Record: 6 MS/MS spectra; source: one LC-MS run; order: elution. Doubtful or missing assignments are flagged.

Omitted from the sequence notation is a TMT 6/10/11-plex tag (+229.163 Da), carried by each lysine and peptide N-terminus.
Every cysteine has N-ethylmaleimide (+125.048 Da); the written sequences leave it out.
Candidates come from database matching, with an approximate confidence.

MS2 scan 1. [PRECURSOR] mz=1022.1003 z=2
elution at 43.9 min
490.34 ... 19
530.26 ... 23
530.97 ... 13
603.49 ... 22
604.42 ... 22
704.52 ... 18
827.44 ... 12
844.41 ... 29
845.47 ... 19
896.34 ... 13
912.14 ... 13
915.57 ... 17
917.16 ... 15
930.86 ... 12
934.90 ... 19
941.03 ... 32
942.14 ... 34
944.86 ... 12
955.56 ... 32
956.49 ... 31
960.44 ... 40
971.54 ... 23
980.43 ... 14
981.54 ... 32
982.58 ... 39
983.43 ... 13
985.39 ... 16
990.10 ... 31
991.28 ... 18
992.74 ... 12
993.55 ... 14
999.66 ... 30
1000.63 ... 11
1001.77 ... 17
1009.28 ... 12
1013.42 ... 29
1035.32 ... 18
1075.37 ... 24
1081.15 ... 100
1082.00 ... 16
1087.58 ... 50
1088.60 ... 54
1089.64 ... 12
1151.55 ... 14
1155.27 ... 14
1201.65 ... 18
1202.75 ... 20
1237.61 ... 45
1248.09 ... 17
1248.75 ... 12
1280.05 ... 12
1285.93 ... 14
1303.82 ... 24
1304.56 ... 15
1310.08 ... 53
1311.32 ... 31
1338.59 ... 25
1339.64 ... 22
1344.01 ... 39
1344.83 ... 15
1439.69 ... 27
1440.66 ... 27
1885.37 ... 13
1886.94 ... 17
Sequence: FLITHNPTNATLNK isolated at M+1 - fair
Precursor neutral mass: 2042.186 Da (M+1 peak)
Peak identities: y8 at 1087.58, b6 at 955.56, y11 or b11 at 1439.69, y10 or b10 at 1338.59, y3 or b3 at 603.49, y2 or b2 at 490.34, b4 or y4 at 704.52, y9 at 1201.65

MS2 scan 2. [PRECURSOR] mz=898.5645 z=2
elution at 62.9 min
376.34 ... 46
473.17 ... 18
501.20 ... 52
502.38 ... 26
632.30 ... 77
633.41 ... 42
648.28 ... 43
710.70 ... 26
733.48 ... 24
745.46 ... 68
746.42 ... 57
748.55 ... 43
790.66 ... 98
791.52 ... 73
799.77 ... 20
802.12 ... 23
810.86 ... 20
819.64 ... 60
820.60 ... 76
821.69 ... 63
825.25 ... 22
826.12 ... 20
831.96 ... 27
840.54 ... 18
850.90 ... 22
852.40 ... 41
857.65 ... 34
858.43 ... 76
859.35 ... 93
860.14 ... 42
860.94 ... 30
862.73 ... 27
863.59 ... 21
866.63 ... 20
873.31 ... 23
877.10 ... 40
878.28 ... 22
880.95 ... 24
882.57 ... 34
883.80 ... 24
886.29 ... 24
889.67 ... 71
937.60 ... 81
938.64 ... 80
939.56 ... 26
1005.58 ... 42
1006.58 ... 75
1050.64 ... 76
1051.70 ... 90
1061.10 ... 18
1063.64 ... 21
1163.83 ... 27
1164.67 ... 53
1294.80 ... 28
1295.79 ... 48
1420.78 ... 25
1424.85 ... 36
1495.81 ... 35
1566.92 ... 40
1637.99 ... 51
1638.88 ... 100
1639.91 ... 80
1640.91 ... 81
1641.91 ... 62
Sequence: AAEMLLFGKK isolated at M+1 - firm
Modifications: only the fixed ones
Monoisotopic mass: 1794.1046 Da
Precursor neutral mass: 1795.114 Da (M+1 peak)
Peak identities: y3 at 790.66, y4 at 937.60, b4 at 632.30, b6 at 858.43, y5 at 1050.64, b5 at 745.46, b3 at 501.20, y1 at 376.34, y7²⁺ at 648.28, b7 at 1005.58, b4 iso1 at 633.41, y7 at 1294.80, y6 at 1163.83, b9²⁺ at 710.70, y2 at 733.48, b6-H2O at 840.54, a3 at 473.17

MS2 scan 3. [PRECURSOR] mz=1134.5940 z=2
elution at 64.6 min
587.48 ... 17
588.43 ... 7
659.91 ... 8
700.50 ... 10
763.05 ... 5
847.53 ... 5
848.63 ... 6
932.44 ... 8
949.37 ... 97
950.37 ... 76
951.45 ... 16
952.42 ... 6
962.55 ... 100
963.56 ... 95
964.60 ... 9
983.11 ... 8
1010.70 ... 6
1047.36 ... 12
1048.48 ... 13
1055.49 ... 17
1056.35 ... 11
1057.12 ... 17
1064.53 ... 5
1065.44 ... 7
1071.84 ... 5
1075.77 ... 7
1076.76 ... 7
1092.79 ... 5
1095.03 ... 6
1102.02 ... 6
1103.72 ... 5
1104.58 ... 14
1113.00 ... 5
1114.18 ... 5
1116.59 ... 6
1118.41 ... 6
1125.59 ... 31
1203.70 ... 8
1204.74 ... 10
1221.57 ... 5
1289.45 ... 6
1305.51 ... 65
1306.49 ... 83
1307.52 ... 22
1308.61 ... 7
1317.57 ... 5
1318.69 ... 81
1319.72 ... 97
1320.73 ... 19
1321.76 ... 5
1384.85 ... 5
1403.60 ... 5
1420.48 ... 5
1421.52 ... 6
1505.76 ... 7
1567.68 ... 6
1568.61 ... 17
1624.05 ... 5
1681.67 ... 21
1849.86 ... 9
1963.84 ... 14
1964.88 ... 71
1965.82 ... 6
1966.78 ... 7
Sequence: KIFDLQ[+0.9840]DWSQEDER - tentative; alternatively KIFDLQDWSQ[+0.9840]EDER - speculative
Protein match: Succinate--CoA ligase [ADP-forming] subunit beta, mitochondrial (Sucla2, Q9Z2I9)
Precursor neutral mass: 2267.173 Da
Peak identities for the first candidate: b4 at 962.55, y7 at 949.37, b7 at 1319.72, y10 at 1306.49, b12 at 1964.88, prec-H2O²⁺ at 1125.59, y10 iso1 at 1307.52, y13 at 1681.67, b7 iso1 at 1320.73, b1 at 587.48, y12 at 1568.61, y8-NH3 at 1047.36, b2 at 700.50, b6 at 1204.74, b11 at 1849.86, y7-NH3 at 932.44, b1 iso1 at 588.43, b5 at 1075.77, b8 at 1505.76, b12 iso1 at 1965.82, y11 at 1421.52, y10-NH3 at 1289.45, y8 at 1064.53, b3 at 847.53, y11-H2O at 1403.60

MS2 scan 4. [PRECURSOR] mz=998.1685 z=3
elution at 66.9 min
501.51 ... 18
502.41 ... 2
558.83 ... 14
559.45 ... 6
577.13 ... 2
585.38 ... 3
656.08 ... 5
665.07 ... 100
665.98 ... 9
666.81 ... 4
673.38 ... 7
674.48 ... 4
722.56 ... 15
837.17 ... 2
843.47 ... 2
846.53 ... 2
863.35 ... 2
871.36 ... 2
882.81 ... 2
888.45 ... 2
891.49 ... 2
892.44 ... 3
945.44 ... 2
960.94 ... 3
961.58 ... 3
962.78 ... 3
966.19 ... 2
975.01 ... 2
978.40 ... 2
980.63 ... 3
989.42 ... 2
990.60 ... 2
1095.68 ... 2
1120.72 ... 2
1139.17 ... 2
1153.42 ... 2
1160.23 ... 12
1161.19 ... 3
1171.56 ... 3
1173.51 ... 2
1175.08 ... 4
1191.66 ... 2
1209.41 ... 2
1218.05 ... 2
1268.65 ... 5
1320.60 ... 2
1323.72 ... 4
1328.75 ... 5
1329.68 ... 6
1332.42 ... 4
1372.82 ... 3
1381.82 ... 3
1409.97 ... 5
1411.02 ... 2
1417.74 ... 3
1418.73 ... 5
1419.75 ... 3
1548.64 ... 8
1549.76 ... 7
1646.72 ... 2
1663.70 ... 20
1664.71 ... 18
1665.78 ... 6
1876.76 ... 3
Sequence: VQTDAFVSNELDDPDDLQCKR isolated at M+1 - good
Modifications: only the fixed ones
Monoisotopic mass: 2990.4697 Da
Protein match: Translation initiation factor eIF2B subunit delta (Eif2b4, Q61749)
Precursor neutral mass: 2991.484 Da (M+1 peak)
Peak identities: y8²⁺ at 665.07, b13 at 1663.70, b13 iso1 at 1664.71, y5²⁺ at 501.51, y9²⁺ at 722.56, y6²⁺ at 558.83, y17²⁺ at 1160.23, b12 at 1548.64, b12 iso1 at 1549.76, b4 at 673.38, y8 at 1328.75, y20²⁺ at 1332.42, b6 at 891.49, b10 at 1320.60, b9 at 1191.66

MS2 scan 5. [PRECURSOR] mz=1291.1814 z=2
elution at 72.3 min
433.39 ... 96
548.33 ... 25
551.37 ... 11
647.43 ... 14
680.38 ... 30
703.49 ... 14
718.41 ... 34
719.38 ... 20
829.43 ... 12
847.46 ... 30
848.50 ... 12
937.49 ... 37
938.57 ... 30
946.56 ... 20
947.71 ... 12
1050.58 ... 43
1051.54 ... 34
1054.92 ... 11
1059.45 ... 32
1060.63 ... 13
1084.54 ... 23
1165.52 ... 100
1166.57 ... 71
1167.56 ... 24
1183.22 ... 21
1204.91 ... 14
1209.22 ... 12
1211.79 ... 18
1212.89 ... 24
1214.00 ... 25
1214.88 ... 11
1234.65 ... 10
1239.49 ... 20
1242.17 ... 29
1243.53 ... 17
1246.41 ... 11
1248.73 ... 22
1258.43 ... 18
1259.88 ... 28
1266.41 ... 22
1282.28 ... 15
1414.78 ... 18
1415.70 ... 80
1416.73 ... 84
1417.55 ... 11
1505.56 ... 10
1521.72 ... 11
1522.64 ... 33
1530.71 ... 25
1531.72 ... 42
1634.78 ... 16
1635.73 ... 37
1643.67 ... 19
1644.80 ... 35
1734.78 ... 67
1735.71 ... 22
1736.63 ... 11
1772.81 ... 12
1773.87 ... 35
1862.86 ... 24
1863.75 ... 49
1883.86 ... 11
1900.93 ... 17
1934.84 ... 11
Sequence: ALHEQEIDCQLVEAVDGK isolated at M+1 - firm
Modifications: only the fixed ones
Monoisotopic mass: 2579.3307 Da
Protein match: Procollagen galactosyltransferase 1 (Colgalt1, Q8K297)
Precursor neutral mass: 2580.348 Da (M+1 peak)
Peak identities: b8 at 1165.52, y2 at 433.39, y10 iso1 at 1416.73, y10 at 1415.70, b8 iso1 at 1166.57, b7 at 1050.58, b6 at 937.49, y5 at 718.41, b7 iso1 at 1051.54, y8 at 1059.45, y6 at 847.46, b4 at 680.38, y3 at 548.33, y11 at 1530.71, b13 at 1862.86, y5 iso1 at 719.38, y7 at 946.56, y14 at 1900.93, b11 at 1634.78, y4 at 647.43, y8 iso1 at 1060.63, y6 iso1 at 848.50, y13 at 1772.81, y7 iso1 at 947.71, y6-H2O at 829.43, b3 at 551.37, b10 at 1521.72, y14-NH3 at 1883.86

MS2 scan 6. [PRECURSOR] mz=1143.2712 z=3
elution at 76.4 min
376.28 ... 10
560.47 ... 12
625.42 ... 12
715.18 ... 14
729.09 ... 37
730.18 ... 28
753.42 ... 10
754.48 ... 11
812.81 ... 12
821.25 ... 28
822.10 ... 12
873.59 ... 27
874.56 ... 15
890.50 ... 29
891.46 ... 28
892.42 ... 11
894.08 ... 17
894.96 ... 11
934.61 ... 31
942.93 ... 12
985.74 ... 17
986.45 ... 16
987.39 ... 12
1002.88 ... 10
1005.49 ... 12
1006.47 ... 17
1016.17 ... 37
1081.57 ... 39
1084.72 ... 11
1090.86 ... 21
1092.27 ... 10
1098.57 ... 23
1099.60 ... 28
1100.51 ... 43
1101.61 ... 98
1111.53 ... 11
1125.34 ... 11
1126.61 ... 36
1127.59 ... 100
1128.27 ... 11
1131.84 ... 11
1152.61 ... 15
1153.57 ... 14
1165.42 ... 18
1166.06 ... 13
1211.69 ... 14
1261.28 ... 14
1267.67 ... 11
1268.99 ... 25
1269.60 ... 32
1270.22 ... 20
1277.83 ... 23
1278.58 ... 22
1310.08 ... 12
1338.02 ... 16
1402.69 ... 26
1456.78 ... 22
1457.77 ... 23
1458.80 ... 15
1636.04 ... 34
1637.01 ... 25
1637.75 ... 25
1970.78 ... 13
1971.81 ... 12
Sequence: ASQKPQPN[+0.9840]FPSPEYMIFDHEFTK isolated at M+1 - tentative; alternatively ASQKPQ[+0.9840]PNFPSPEYMIFDHEFTK isolated at M+1 - speculative; alternatively ASQ[+0.9840]KPQPNFPSPEYMIFDHEFTK isolated at M+1 - speculative; alternatively ASQKPQPNFPSPEYMIFDHEFTK isolated at M+2 - speculative
Protein match: General vesicular transport factor p115 (Uso1, Q9Z1Z0)
Precursor neutral mass: 3426.792 Da (M+1 peak)
Peak identities for the first candidate: b15²⁺ at 1081.57, b14²⁺ at 1016.17, b18²⁺ at 1269.60, b13²⁺ at 934.61, y5 at 890.50, b11²⁺ at 821.25, b4 at 873.59, y19²⁺ at 1277.83, b6 at 1098.57, b9 at 1457.77, y17²⁺ at 1165.42, y14²⁺ at 985.74, b19²⁺ at 1338.02, b4 iso1 at 874.56, b9 iso1 at 1458.80, y7 at 1152.61, b17²⁺ at 1211.69, y6 at 1005.49, y4 at 753.42, y1 at 376.28

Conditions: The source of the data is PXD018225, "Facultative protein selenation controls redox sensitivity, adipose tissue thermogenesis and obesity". Sample: Mus musculus. Tissue homogenized with TCEP and iodoacetamide or NEM alkylation, LysC/trypsin digestion, C18 SPE; nanoLC C18 180 min gradient, data-dependent MS/MS on Orbitrap (Fusion/Velos), some experiments with TMT SPS-MS3 quantitation. Proteins were subjected to digestion with trypsin. Peptides were fragmented with CID and the spectra were recorded on LTQ Orbitrap Velos. Fragments were measured at unit resolution, so match them within 0.5 m/z.